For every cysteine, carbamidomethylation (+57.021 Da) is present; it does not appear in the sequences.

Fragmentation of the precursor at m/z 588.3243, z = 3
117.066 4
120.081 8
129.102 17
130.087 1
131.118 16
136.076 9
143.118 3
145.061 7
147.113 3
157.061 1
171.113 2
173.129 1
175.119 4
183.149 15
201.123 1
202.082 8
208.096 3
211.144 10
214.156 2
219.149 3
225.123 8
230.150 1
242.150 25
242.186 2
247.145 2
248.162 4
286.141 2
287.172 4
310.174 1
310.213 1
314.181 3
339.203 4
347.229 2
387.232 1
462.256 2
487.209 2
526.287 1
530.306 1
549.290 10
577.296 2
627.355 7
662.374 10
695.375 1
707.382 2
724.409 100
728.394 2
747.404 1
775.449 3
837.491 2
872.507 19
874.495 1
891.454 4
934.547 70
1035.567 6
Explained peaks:
117.066,a2
129.102,y1-H2O
130.087,y1-NH3
136.076,Imm-Y
145.061,b2
147.113,y1
202.082,b3
230.150,y2-H2O
248.162,y2
286.141,internal LGD
347.229,y3
462.256,y4
487.209,b6
526.287,internal PLISD
549.290,y5
662.374,y6
728.394,b8
775.449,y7
872.507,y8
891.454,b9
1035.567,y9
Putative IDs:
#1 SGGLGDLKYPLISDVTK (confidence 99%)
Modifications: none; Formula: C79H131N19O26; Monoisotopic mass: 1761.9513 Da; Explained intensity: 27%; Backbone bonds with an ion: 12 of 16; Protein match: 2-Cys peroxiredoxin BAS1, chloroplastic (LOC100823900, I1IAA5); Location: 155-171; Protein's organism: Brachypodium distachyon

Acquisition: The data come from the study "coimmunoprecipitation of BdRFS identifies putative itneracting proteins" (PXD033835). Species: Brachypodium distachyon. The study looks for proteins that interact with the Brachypodium distachyon Regulator of Stress and Flowering protein (BdRFS) in healthy leaf tissue. An N-terminally His-SUMO-tagged BdRFS, truncated by its first 45 residues to make it soluble, was used as bait for co-immunoprecipitation, and the eluted proteins were identified by LC-MS/MS. Sample details: material: leaf; health: healthy; extract: co-immunoprecipitation eluate, in-gel trypsin digest. Digestion of the proteins employed trypsin. Mass spectrometer used: Q Exactive HF. Note that fragments of known charge are reported as if singly charged.